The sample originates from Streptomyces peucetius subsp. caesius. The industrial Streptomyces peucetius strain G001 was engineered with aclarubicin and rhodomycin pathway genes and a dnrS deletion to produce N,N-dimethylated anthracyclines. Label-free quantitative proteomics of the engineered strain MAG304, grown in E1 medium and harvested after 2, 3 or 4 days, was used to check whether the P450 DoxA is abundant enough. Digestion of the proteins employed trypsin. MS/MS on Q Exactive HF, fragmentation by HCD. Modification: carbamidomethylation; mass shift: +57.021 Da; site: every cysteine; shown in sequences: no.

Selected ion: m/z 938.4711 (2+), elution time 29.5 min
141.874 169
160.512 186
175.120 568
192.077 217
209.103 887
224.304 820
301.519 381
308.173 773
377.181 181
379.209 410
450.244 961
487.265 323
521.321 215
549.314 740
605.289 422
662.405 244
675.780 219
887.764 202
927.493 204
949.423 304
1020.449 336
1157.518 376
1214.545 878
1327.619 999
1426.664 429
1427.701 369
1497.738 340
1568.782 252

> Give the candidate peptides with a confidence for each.
* AHVAAVLGHASAADVESDR, confident, 99%

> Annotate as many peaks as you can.
m/z 175.120: y1
m/z 209.103: b2
m/z 308.173: b3
m/z 377.181: y3
m/z 379.209: b4
m/z 450.244: b5
m/z 521.321: a6
m/z 549.314: b6
m/z 605.289: y5
m/z 662.405: b7
m/z 949.423: y9
m/z 1020.449: y10
m/z 1157.518: y11
m/z 1214.545: y12
m/z 1327.619: y13
m/z 1426.664: y14
m/z 1497.738: y15
m/z 1568.782: y16

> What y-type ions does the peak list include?
y1, y3, y5, y9, y10, y11, y12, y13, y14, y15 and y16.